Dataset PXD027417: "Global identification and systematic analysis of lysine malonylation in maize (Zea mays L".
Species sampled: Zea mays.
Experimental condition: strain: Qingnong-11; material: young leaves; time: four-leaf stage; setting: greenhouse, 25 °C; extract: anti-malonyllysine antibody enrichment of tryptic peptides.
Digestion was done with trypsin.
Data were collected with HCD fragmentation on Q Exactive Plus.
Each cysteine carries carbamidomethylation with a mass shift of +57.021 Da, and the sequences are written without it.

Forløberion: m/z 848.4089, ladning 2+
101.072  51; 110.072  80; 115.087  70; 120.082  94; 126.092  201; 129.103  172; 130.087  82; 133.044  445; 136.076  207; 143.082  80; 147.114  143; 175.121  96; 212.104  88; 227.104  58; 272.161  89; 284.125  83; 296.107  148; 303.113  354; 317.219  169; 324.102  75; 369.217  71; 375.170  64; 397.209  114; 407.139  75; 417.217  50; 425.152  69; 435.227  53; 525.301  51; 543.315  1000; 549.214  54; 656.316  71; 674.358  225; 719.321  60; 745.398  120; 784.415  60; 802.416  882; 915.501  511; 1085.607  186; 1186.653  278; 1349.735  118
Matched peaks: {"147.114": "y1 +K", "317.219": "y3 +GL", "543.315": "y5 +PE", "674.358": "y6 +M", "745.398": "y7 +A", "802.416": "y8 +G", "915.501": "y9 +L", "143.082": "b2 +AA", "303.113": "b3 +C", "129.103": "y1-H2O", "130.087": "y1-NH3", "525.301": "y5-H2O", "549.214": "b5-H2O", "115.087": "a2", "227.104": "int. PE", "284.125": "int. PEG", "296.107": "int. CY-CO", "324.102": "int. CY", "397.209": "int. PEGL", "407.139": "int. CYT-H2O", "425.152": "int. CYT", "133.044": "imm(C(cam))", "136.076": "imm(Y)"}
Match: AACYTK(+86.00)LGAMPEGLK 99%
Modified residues: malonylation on K6 | Molecular formula: C73H118N18O24S2 | Theoretical neutral mass: 1694.8008 Da | Intensity explained: 75% | Stretches of unproven order: Y4-K6, P11-E12, G13-L14